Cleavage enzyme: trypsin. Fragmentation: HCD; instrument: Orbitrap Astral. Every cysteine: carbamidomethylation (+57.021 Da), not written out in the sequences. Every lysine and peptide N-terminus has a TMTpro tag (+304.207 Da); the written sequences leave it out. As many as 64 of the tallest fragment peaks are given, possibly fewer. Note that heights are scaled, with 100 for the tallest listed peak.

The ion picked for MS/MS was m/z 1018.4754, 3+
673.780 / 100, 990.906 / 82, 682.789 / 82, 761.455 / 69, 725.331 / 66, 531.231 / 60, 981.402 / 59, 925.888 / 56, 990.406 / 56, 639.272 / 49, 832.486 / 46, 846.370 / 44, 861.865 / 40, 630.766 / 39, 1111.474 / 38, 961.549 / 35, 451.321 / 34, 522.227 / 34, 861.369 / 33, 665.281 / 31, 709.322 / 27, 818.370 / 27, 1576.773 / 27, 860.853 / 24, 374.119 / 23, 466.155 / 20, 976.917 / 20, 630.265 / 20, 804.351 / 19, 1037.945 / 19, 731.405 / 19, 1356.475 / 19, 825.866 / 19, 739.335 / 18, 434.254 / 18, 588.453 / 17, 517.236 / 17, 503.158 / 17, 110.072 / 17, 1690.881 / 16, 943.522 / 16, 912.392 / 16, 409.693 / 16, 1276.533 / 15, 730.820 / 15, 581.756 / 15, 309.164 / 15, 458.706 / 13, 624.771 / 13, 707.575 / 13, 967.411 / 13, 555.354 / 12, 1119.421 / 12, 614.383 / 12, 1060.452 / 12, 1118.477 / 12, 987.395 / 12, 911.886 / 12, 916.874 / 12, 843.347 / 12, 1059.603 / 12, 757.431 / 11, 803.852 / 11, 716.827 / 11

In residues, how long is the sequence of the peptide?
A total of 20 residues.

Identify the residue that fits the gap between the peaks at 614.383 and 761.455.
A difference of 147.072 is observed; it matches phenylalanine (F), residue mass 147.068.

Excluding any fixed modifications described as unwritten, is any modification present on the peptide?
No, nothing to report.

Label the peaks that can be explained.
451.321 -> y1, 614.383 -> y2, 761.455 -> y3, 832.486 -> y4, 961.549 -> y5, 1576.773 -> y10, 434.254 -> b1, 709.322 -> b3, 846.370 -> b4, 531.231 -> b6++, 581.756 -> b7++, 639.272 -> b8++, 682.789 -> b9++, 739.335 -> b10++, 803.852 -> b11++, 861.369 -> b12++, 925.888 -> b13++, 990.406 -> b14++, 1111.474 -> b16++, 943.522 -> y5-H2O, 522.227 -> b6-H2O++, 630.265 -> b8-H2O++, 630.766 -> b8-NH3++, 673.780 -> b9-H2O++, 730.820 -> b10-NH3++, 916.874 -> b13-H2O++, 981.402 -> b14-H2O++, 1037.945 -> b15-H2O++, 374.119 -> internal EDE, 110.072 -> Imm-H, 804.351 -> b11++ isotope, 861.865 -> b12++ isotope, 990.906 -> b14++ isotope

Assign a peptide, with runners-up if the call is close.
{"ECDHSQTDSLEDEEIEAFYK": "99%"}

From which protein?
1-phosphatidylinositol 4,5-bisphosphate phosphodiesterase delta-1 (PLCD1, P51178), residues 187 to 206.